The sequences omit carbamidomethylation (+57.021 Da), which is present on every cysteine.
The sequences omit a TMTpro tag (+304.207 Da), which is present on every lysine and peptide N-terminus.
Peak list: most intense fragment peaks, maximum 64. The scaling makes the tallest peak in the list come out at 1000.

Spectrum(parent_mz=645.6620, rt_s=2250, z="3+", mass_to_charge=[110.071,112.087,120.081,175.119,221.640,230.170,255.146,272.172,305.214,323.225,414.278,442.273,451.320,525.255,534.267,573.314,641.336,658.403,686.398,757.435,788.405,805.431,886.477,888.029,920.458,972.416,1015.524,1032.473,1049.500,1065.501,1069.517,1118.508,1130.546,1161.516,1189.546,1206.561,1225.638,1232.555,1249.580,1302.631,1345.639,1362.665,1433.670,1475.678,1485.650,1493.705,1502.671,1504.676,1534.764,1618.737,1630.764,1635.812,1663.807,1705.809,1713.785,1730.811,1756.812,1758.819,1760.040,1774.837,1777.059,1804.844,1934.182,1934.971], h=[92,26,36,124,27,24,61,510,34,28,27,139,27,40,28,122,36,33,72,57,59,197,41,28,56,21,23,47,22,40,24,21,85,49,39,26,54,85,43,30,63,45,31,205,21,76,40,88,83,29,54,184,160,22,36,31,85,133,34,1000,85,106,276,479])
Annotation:
272.172	y2
1934.971	p
805.431	y6
1635.812	a11
1663.807	b11
442.273	b1
175.119	y1
573.314	b2
110.071	imm. H
1232.555	y10-NH3
1130.546	b7
1534.764	b10
1493.705	y12
686.398	b3
1345.639	y11-NH3
255.146	y2-NH3
788.405	y6-NH3
757.435	b4
920.458	y7
1161.516	y9-NH3
1032.473	y8-NH3
1362.665	y11
1249.580	y10
886.477	b5
525.255	y8++
120.081	imm. F
641.336	y5-NH3
305.214	intact tag
658.403	a3
534.267	int FTRE
221.640	b1++
414.278	a1
112.087	imm. R-NH3
1015.524	b6
1049.500	y8
ID: HMLAEEDFTREPR
Assignment confidence: 99%
Modified residues: only the fixed ones | Theoretical neutral mass: 1933.9641 Da | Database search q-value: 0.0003 | Organism: Rattus norvegicus | Residues the ladder does not order: F8-R10

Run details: The biological material was derived from Rattus norvegicus. Recorded for this sample: material: hippocampus; time: aged (70 weeks old at start); tmt mix: ethanol gavage and water gavage rats; fraction: 15. Protease for the digest: trypsin. Acquisition was done on Q Exactive HF.